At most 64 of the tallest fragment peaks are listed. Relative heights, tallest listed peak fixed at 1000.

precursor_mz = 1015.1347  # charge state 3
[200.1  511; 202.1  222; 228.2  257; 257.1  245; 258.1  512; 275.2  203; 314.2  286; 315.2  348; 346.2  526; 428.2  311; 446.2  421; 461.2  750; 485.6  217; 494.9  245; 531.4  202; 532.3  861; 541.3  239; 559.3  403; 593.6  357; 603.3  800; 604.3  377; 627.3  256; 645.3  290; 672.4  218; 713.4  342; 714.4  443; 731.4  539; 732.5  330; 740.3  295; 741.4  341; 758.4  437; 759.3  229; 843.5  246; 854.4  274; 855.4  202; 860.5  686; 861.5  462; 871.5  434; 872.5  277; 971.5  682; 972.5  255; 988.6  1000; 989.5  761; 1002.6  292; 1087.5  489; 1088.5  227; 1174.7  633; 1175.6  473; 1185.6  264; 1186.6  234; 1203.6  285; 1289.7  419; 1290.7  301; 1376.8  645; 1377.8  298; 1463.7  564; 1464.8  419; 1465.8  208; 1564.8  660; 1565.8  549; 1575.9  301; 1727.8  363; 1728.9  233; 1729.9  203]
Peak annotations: y2 +QK at 275.2; y3 +A at 346.2; y4 +D at 461.2; y5 +A at 532.3; y6 +A at 603.3; y7 +Q at 731.4; y8 +E at 860.5; y9 +Q at 988.6; y9(2+) at 494.9; y10 +V at 1087.5; y11 +S at 1174.7; y12 +D at 1289.7; y13 +S at 1376.8; y14 +S at 1463.7; y15 +T at 1564.8; y16 +Y at 1727.8; b2 +AQ at 200.1; b3 +N at 314.2; b6 +SED at 645.3; b7 +I at 758.4; b8 +L at 871.5; b9 +M at 1002.6; b11 +NS at 1203.6; y2-18 at 257.1; y7-17 at 714.4; y9-17 at 971.5; b6-18 at 627.3; b7-18 at 740.3; b7-17 at 741.4; b8-17 at 854.4; b11-18 at 1185.6; a8 or y8-17 at 843.5; y6 isotope at 604.3; b7 isotope at 759.3; y8 isotope at 861.5; b8 isotope at 872.5; y9-17 isotope at 972.5; y9 isotope at 989.5; y11 isotope at 1175.6; y12 isotope at 1290.7; y13 isotope at 1377.8; y14 isotope at 1464.8; y15 isotope at 1565.8; y16 isotope at 1728.9
ID: AQNSEDILMNSLYTSSDSVQEQAADAQK - near certain, 99%
Modifications: none | Formula: C124H199N35O52S | Matched intensity: 77% | Bonds covered: 22 of 27 | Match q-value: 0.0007 | Protein: Acetyl-CoA carboxylase, putative (Tb08.10K10.720, Q57YR7) | Order taken from the database: A1-Q2, S4-D6, N10-S11, Q27-K28

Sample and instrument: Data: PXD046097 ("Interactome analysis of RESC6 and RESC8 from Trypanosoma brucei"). Taxonomy: Trypanosoma brucei. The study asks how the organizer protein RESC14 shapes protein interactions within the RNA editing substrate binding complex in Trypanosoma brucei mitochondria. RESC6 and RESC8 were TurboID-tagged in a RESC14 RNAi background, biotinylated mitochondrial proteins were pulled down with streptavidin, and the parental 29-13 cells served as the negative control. Conditions of this sample: strain: procyclic form 29-13; material: mitochondrial extract; extract: streptavidin pulldown of biotinylated proteins; genotype: parental (no TurboID). The protease used was trypsin. How were the spectra acquired? On Orbitrap Fusion Lumos, using HCD. Expect fragment mass errors of up to 0.5 m/z.